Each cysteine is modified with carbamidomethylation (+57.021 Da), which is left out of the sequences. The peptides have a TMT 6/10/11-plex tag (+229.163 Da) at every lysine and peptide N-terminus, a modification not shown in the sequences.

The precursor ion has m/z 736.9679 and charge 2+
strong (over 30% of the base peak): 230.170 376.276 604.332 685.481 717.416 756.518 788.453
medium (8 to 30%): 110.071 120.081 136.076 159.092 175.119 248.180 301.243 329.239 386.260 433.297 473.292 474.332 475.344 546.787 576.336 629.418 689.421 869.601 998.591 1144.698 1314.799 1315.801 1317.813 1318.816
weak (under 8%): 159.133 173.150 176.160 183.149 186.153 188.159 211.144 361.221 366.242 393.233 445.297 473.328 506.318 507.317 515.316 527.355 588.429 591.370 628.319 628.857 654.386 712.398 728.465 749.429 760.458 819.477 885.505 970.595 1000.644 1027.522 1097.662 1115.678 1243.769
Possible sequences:
- VGSMIAPLVK (0.99)
Formula: C62[13C]8H123N13[15N]2O16S; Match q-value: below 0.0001; Protein: Organic anion transporter 3 (Slc22a8, O88909); Location: 455-464; Taxon: Mus musculus; Order not fixed by the main ion series: none
Annotation: 183.149 int. PL-CO, 211.144 int. PL, 230.170 intact tag, 301.243 a1, 329.239 b1, 376.276 y1, 386.260 b2, 445.297 a3, 473.292 b3, 475.344 y2, 576.336 a4, 588.429 y3, 604.332 b4, 685.481 y4, 689.421 a5, 717.416 b5, 756.518 y5, 760.458 a6, 788.453 b6, 869.601 y6, 885.505 b7, 970.595 a8, 998.591 b8, 1000.644 y7, 1097.662 b9, 1144.698 y9

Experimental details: The sample derives from Mus musculus. Recorded for this sample: strain: C57BL/6N; sex: male and female mixed in TMT set. Proteins were digested with trypsin. Data were collected with HCD fragmentation on Orbitrap Exploris 240.